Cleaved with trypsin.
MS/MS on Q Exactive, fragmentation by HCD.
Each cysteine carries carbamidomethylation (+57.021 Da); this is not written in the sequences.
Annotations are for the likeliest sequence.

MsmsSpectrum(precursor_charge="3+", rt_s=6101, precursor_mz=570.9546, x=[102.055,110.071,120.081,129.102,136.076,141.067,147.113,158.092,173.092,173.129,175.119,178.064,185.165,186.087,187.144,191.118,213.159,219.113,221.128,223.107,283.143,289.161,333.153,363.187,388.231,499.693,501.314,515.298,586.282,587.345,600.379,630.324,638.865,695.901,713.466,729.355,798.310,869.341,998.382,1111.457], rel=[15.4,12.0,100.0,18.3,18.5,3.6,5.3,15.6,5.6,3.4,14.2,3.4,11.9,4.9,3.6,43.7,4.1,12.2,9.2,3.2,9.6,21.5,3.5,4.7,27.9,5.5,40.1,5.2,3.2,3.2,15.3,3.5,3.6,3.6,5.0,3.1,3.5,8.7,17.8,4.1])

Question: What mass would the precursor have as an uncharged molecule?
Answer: 1709.842 Da, obtained as 3 × (m/z − 1.00728).

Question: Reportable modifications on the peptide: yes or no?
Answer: Yes, oxidation on M7.

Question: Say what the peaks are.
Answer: y1 175.12 | y3 289.16 | y4 388.23 | y5 501.31 | y6 600.38 | y7 713.47 | b7 798.31 | b8 869.34 | b9 998.38 | b9++ 499.69 | b10 1111.46 | y1-NH3 158.09 | immonium E 102.06 | immonium H 110.07

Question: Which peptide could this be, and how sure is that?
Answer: {"TPHAEDM[Oxidation]AELVIVGGR": 0.99}

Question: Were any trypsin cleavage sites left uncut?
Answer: There are none.